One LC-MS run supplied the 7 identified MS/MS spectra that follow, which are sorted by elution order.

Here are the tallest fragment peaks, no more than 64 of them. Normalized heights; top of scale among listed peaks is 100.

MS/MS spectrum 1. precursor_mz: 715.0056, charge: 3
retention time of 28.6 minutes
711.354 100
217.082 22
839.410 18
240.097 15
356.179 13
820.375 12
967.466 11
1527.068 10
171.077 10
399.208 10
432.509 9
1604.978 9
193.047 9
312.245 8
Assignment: TDTSKTADVQEQQPTNHSR
Assignment confidence: good
Modifications: none
Error: +0.6 ppm
Residues whose order the peaks leave open: T1-D2, T3-D8, V9-E11, P14-N16, H17-R19
Matched peaks: y6 711.354, b2 217.082, y7 839.410, y6++ 356.179, b8 820.375, y8 967.466, y3 399.208

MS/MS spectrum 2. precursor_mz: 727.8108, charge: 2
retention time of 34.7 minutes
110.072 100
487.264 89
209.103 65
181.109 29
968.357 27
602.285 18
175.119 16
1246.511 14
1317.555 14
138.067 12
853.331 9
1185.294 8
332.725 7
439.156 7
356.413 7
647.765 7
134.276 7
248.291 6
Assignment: HADDEGIDDPQSR
Assignment confidence: firm
Modifications: none
Error: +0.1 ppm
Residues whose order the peaks leave open: E5-D8, P10-S12
Matched peaks: Imm-H 110.072, y4 487.264, b2 209.103, a2 181.109, b9 968.357, y5 602.285, y1 175.119, y11 1246.511, y12 1317.555, b8 853.331, b4 439.156

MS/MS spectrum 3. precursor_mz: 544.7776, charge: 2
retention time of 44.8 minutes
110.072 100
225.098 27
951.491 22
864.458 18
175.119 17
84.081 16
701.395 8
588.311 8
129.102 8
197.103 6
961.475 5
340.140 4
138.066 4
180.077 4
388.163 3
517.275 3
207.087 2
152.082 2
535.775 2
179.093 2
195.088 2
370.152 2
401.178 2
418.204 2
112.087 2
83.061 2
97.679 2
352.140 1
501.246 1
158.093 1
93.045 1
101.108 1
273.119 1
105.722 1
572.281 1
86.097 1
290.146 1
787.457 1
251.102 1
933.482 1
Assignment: HSYLAVQDR
Assignment confidence: firm
Modifications: none
Error: -0.4 ppm
Residues whose order the peaks leave open: none
Matched peaks: Imm-H 110.072, b2 225.098, y8 951.491, y7 864.458, y1 175.119, y6 701.395, y5 588.311, a2 197.103, b3 388.163, y4 517.275, b2-H2O 207.087, precursor-H2O++ 535.775, b3-H2O 370.152, y3-NH3 401.178, y3 418.204, Imm-R-NH3 112.087, b4 501.246, y1-NH3 158.093, y2-NH3 273.119, b5 572.281, Imm-L/I 86.097, y2 290.146, int(SY) 251.102, y8-H2O 933.482

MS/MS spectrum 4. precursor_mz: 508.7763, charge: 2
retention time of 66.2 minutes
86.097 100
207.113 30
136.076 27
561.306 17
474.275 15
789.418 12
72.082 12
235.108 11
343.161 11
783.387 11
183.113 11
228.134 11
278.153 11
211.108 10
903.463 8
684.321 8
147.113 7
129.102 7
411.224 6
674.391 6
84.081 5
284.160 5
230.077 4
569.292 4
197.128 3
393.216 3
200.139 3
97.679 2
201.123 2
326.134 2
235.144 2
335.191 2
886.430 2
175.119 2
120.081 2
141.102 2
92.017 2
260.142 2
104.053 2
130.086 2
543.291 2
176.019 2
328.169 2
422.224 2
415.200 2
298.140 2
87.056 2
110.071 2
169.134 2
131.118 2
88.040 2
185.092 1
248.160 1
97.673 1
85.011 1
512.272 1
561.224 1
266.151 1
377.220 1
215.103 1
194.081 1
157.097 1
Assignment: LNDISPVMK
Assignment confidence: firm
Modifications: none
Error: +0.8 ppm
Residues whose order the peaks leave open: none
Matched peaks: Imm-L/I 86.097, y5 561.306, y4 474.275, y7 789.418, Imm-V 72.082, b3 343.161, int(IS-H2O) 183.113, b2 228.134, y2 278.153, b2-NH3 211.108, y8 903.463, y1 147.113, y1-H2O 129.102, y6 674.391, Imm-K-NH3 84.081, int(SPV) 284.160, int(ND) 230.077, int(PV) 197.128, a2 200.139, int(IS) 201.123, b3-NH3 326.134, y8-NH3 886.430, y2-H2O 260.142, Imm-M 104.053, y1-NH3 130.086, y5-H2O 543.291, int(PVM) 328.169, int(SPVM) 415.200, Imm-N 87.056, int(PV-CO) 169.134, Imm-D 88.040, int(SP) 185.092, int(SPV-H2O) 266.151, y3 377.220, int(SP-CO) 157.097
Probably mixed in: AYVDFSSTK (2+, m/z 509.25): b2 235.108, y2 248.160, y3 335.191, y4 422.224, y5 569.292, y6 684.321, y7 783.387

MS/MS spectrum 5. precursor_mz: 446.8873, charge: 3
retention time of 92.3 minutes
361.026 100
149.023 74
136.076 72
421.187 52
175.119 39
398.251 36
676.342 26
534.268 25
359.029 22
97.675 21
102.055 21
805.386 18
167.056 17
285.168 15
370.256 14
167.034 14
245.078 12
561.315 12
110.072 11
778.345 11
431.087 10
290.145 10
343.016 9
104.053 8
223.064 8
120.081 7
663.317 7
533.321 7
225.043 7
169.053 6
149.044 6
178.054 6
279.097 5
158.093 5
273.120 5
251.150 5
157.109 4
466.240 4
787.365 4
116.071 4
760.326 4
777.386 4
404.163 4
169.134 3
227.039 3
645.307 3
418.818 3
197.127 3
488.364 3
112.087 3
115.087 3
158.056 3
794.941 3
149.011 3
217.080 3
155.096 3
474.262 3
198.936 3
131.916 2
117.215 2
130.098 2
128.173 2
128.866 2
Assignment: RQLYDELMDR
Assignment confidence: firm
Modifications: none
Error: +0.2 ppm
Residues whose order the peaks leave open: R1-Q2
Matched peaks: Imm-Y 136.076, y3 421.187, y1 175.119, b3 398.251, b5 676.342, y4 534.268, Imm-E 102.055, b6 805.386, b2 285.168, a3 370.256, int(DE) 245.078, b4 561.315, y6 778.345, y2 290.145, Imm-M 104.053, y5 663.317, a4 533.321, int(YD) 279.097, y1-NH3 158.093, y2-NH3 273.120, y1-H2O 157.109, b6-H2O 787.365, y6-H2O 760.326, a6 777.386, y3-NH3 404.163, y5-H2O 645.307, Imm-R-NH3 112.087, int(DE-CO) 217.080

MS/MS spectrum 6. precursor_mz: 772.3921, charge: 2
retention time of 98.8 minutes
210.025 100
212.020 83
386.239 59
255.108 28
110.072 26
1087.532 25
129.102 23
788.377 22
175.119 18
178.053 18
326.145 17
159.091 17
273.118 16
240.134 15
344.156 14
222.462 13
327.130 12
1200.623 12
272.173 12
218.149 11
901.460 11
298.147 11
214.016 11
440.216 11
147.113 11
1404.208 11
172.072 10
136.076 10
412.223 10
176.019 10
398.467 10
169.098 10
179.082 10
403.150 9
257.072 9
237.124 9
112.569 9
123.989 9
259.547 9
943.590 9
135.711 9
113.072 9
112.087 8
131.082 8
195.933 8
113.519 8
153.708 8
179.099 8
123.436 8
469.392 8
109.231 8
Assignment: GNTALWIDDTAPAAK
Assignment confidence: firm
Modifications: none
Error: +1.2 ppm
Residues whose order the peaks leave open: G1-N2, D8-A11, P12-A13
Matched peaks: y4 386.239, b3-H2O 255.108, y10 1087.532, y1-H2O 129.102, y8 788.377, b4-H2O 326.145, Imm-W 159.091, b3 273.118, int(APA) 240.134, b4 344.156, b4-NH3 327.130, y11 1200.623, y2 218.149, y9 901.460, b5-NH3 440.216, y1 147.113, b2 172.072

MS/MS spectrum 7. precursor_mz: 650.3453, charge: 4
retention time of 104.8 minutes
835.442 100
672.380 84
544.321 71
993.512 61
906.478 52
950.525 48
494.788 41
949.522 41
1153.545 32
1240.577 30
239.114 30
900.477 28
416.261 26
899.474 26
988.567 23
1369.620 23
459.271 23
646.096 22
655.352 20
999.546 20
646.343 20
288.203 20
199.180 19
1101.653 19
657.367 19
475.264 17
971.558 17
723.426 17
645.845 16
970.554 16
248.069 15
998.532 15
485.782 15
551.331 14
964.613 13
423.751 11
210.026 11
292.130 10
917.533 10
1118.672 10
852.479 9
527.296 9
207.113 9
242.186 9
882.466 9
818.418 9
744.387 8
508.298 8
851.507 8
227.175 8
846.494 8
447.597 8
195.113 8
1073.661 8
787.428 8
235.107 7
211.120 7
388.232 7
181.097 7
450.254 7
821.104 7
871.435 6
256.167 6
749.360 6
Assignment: HTLRPAVAAALKESC[+57.0215]SAYQQQLR
Assignment confidence: firm
Modifications: carbamidomethylation on C15
Error: +0.9 ppm
Residues whose order the peaks leave open: L3-R4, P5-V7, L22-R23
Matched peaks: y6 835.442, y5 672.380, y4 544.321, y8 993.512, y7 906.478, b10++ 494.788, y9 1153.545, y10 1240.577, b2 239.114, y3 416.261, b10 988.567, y11 1369.620, b9++ 459.271, precursor-H2O++++ 13C 646.096, y5-NH3 655.352, precursor-H2O++++ 13C2 646.343, y2 288.203, b11 1101.653, b10-H2O 13C 971.558, precursor-H2O++++ 645.845, b10-H2O 970.554, int(SC[+57.0215]) 248.069, b10-H2O++ 485.782, b11++ 551.331, b8++ 423.751, int(YQ) 292.130, b9 917.533, y4-NH3 527.296, int(AY-CO) 207.113, int(LK) 242.186, b17++ 882.466, y6-NH3 818.418, b4 508.298, b8 846.494, a11 1073.661, y21+++ 787.428, int(AY) 235.107, a2 211.120, b7++ 388.232, y22+++ 821.104, int(AAL) 256.167, y12++ 749.360

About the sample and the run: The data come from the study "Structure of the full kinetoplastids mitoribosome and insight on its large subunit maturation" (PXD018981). Species in the dataset: Leishmania tarentolae and Trypanosoma cruzi cruzi. Cryo-EM study of mitoribosomes purified from the kinetoplastid parasites Leishmania tarentolae and Trypanosoma cruzi. Proteomics of the purified mitoribosome samples identifies their protein composition. The two species are analysed separately, without a treatment comparison. Digest: trypsin. How were the spectra acquired? On Q Exactive, using HCD.